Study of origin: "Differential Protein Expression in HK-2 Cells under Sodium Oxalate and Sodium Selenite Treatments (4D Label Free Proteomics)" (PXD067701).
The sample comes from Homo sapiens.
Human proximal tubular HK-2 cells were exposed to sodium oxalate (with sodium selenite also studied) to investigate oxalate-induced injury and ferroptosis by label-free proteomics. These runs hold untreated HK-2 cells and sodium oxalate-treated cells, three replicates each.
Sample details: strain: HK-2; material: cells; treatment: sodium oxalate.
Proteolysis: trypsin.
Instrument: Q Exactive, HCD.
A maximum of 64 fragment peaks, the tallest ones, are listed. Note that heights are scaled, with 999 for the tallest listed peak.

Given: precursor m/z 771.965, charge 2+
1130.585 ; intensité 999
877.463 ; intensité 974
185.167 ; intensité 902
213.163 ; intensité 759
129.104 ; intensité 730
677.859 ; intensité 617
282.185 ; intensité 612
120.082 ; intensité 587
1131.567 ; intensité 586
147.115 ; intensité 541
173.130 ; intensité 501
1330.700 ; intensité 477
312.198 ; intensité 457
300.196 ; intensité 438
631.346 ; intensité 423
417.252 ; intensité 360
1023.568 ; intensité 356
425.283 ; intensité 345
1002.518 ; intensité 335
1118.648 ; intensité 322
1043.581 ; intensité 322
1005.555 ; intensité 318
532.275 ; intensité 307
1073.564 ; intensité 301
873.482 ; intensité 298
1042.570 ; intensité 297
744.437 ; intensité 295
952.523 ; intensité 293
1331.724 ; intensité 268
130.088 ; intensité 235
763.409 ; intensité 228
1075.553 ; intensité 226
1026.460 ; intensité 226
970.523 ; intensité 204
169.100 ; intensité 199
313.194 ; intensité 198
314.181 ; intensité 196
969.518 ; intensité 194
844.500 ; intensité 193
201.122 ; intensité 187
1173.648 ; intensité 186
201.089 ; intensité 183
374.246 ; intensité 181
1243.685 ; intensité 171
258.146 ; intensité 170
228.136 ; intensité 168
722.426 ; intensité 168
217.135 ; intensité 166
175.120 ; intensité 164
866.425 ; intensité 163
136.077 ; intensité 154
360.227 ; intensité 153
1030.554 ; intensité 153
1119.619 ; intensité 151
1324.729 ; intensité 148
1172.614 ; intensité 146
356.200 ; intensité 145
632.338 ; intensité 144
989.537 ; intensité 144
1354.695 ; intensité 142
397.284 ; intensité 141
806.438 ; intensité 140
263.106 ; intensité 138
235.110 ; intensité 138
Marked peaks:
877.46	y8
120.08	F immonium
312.20	b3
425.28	b4
1118.65	y10
1005.56	y9
175.12	y1
397.28	a4
Best hit: TPLILKPFGNSISR, probability 0.80; something unlisted, probability 0.20
Precursor neutral mass: 1541.915 Da